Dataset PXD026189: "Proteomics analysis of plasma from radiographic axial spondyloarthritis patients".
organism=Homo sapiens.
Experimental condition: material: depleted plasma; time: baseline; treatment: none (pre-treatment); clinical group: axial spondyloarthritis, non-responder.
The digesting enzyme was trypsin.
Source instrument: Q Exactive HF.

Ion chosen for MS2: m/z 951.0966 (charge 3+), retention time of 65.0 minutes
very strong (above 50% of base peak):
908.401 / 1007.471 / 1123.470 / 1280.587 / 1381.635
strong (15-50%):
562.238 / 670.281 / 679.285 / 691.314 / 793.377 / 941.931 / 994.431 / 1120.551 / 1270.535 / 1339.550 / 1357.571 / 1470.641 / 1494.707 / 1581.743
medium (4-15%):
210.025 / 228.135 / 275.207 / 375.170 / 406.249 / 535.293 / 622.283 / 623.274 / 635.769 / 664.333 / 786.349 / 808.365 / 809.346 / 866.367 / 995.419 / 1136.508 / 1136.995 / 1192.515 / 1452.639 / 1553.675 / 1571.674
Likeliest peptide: ADVQ[Deamidated]AHGEGQEFSITC[Carbamidomethyl]LVDEEEMKK [leaning]; ADVQAHGEGQ[Deamidated]EFSITC[Carbamidomethyl]LVDEEEMKK [doubtful]
Observed mass: 2850.268 Da
Fragment ions, assuming the first:
275.207  y2
375.170  ITC[Carbamidomethyl] internal
406.249  y3
535.293  y4
562.238  b11++
623.274  b6
635.769  b12++
664.333  y5
670.281  b13-H2O++
679.285  b13++
691.314  y11++
786.349  b15++
793.377  y6
809.346  b8
866.367  b9
908.401  y7
994.431  b10
1007.471  y8
1120.551  y9
1123.470  b11
1270.535  b12
1280.587  y10
1339.550  b13-H2O
1357.571  b13
1381.635  y11
1452.639  b14-H2O
1470.641  b14
1494.707  y12
1553.675  b15-H2O
1571.674  b15
1581.743  y13